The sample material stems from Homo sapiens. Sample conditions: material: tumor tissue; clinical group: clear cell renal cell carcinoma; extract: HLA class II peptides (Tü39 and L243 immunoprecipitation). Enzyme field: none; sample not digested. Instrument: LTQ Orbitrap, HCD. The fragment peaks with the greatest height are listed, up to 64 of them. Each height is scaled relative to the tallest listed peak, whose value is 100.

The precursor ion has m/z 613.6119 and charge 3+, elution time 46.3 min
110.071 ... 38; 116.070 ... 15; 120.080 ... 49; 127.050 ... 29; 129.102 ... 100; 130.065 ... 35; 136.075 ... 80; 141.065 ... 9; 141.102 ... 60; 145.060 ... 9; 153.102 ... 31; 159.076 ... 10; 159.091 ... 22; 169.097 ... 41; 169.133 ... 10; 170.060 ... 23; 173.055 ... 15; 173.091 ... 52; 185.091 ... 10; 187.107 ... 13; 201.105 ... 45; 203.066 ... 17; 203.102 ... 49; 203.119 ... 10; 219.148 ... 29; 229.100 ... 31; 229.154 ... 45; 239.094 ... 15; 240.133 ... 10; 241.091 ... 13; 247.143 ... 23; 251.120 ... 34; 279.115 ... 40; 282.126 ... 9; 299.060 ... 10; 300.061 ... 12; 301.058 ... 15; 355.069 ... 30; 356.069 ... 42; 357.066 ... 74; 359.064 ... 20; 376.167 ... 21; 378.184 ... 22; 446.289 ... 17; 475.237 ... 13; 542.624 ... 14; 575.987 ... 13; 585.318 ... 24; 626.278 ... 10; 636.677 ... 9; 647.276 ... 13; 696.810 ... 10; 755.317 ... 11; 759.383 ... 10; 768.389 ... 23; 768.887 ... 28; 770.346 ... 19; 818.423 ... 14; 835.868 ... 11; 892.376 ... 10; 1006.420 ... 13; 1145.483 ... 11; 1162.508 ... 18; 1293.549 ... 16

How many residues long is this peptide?
16 residues.

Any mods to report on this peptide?
Nope.

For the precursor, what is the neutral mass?
1837.814 Da, found by subtracting 1.00728 from the m/z and multiplying the difference by 3.

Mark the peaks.
110.071 is imm(H), 120.080 is imm(F), 136.075 is imm(Y), 141.102 is a2, 169.097 is b2, 203.066 is y2-NH3, 282.126 is b3-H2O, 376.167 is internal PMF, 378.184 is internal MFV, 475.237 is internal PMFV, 626.278 is y5, 647.276 is y11 2+, 696.810 is y12 2+, 755.317 is y6, 770.346 is y13 2+, 835.868 is y14 2+, 892.376 is y7, 1006.420 is y8, 1145.483 is y10-NH3, 1162.508 is y10, 1293.549 is y11

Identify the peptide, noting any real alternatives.
APMFVMGVNHEKYDNS, almost certain, 99%

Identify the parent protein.
Glyceraldehyde-3-phosphate dehydrogenase (GAPDH, P04406), residues 128 to 143.

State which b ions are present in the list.
b2.

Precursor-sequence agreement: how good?
The expected m/z is 613.6115, making the error +0.6 ppm.

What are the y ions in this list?
y5, y6, y7, y8, y10, y11, y12, y13 and y14.